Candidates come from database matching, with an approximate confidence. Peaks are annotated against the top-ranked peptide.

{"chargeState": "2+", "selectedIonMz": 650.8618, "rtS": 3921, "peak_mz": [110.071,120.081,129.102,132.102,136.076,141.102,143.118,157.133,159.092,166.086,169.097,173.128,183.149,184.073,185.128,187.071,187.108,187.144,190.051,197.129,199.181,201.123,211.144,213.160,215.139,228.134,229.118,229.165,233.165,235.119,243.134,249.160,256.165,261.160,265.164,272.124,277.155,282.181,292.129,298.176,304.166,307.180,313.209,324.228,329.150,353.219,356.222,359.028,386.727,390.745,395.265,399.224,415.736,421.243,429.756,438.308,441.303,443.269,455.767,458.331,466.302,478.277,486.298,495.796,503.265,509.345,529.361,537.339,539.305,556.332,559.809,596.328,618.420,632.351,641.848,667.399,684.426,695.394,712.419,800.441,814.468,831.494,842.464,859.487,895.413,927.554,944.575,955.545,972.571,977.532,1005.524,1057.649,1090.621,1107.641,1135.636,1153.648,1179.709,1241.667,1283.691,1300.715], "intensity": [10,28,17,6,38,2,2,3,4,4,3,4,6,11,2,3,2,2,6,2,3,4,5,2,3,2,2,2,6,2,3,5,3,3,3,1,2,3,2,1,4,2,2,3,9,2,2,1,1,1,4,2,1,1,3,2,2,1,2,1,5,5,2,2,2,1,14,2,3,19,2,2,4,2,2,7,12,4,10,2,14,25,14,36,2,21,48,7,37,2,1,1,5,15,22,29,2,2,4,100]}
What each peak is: 120.081 immonium F; 136.076 immonium Y; 166.086 y1; 272.124 int(DGV); 298.176 b5-H2O++; 304.166 int(GVF); 307.180 b5++; 313.209 b2; 329.150 y2; 421.243 b7-H2O++; 441.303 b3; 478.277 b8-NH3++; 539.305 b4-NH3; 556.332 b4; 559.809 b9-NH3++; 596.328 b5-NH3; 684.426 a6; 695.394 b6-NH3; 712.419 b6; 831.494 a7; 842.464 b7-NH3; 859.487 b7; 944.575 a8; 955.545 b8-NH3; 972.571 b8; 1107.641 a9; 1135.636 b9; 1300.715 p
Interpretation: RRKDGVFLYF, probability 99%
Theoretical neutral mass: 1299.7088 Da | Precursor error: +0.2 ppm | Share of listed intensity explained: 60% | Protein match: Large ribosomal subunit protein uL14 (RPL23, P62829) | Protein positions: 89-98 | Protein's organism: Homo sapiens | Measured neutral mass: 1299.709 Da

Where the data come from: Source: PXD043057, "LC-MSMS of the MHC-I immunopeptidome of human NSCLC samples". Source species: Homo sapiens. Conditions of this sample: material: lung tumor tissue; clinical group: non-small cell lung carcinoma; extract: MHC class I immunoprecipitation (W6/32), eluted peptides. Measurement was carried out with no protease digestion. Recorded on orbitrap.